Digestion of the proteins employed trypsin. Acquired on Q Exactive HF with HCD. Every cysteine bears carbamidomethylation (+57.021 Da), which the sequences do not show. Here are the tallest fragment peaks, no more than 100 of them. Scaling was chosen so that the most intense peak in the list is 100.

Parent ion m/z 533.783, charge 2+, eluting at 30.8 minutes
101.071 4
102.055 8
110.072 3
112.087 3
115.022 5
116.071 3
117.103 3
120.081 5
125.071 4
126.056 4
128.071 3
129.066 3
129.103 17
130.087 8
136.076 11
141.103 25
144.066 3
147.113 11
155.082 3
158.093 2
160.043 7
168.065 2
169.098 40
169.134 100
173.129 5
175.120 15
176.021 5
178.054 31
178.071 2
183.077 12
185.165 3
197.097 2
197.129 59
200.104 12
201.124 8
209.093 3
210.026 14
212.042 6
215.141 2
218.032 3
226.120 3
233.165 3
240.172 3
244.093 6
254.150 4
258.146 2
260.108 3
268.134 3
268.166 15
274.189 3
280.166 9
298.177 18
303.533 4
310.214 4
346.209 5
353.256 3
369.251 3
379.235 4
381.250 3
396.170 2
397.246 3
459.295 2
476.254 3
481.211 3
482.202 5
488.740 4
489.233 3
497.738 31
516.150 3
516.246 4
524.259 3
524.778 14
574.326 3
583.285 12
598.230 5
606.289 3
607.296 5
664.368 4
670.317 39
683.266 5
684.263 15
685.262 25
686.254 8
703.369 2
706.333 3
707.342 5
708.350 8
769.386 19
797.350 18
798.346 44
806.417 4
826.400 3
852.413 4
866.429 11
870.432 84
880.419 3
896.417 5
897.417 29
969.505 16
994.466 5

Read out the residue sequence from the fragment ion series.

For precursor m/z 533.783 and charge 2+: neutral mass 1065.551 Da.

Reading the y ions from the C-terminus, with water plus a proton (19.018) as the start:
y1 175.120: +156.102 = R
y? 583.285: +408.165 = an unread stretch
y? 670.317: +87.032 = S
y? 769.386: +99.069 = V
y? 870.432: +101.046 = T
y? 969.505: +99.073 = V
Mass difference, last y ion to MH+: 97.05 = P

b ions: N-terminus first, starting mass one proton (1.007):
b2 197.129: +196.122 = a gap consistent with P + V
b3 298.177: +101.048 = T
b4 397.246: +99.069 = V

Partial sequence: PVTVS<gap 408.165>R.

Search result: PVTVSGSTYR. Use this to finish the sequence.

GSTY weighs 408.164, for the gap of 408.165.
The peptide's calculated mass is 1065.545 Da.

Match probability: 0.99
What each peak is:
* 112.09 = immonium R-NH3
* 136.08 = immonium Y
* 158.09 = y1-NH3
* 169.13 = a2
* 173.13 = int. VT-CO
* 175.12 = y1
* 197.13 = b2
* 201.12 = int. VT
* 280.17 = b3-H2O
* 298.18 = b3
* 369.25 = a4
* 379.24 = b4-H2O
* 397.25 = b4
* 476.25 = y9-H2O^2+
* 524.78 = precursor-H2O^2+
* 583.29 = y5
* 670.32 = y6
* 769.39 = y7
* 870.43 = y8
* 969.51 = y9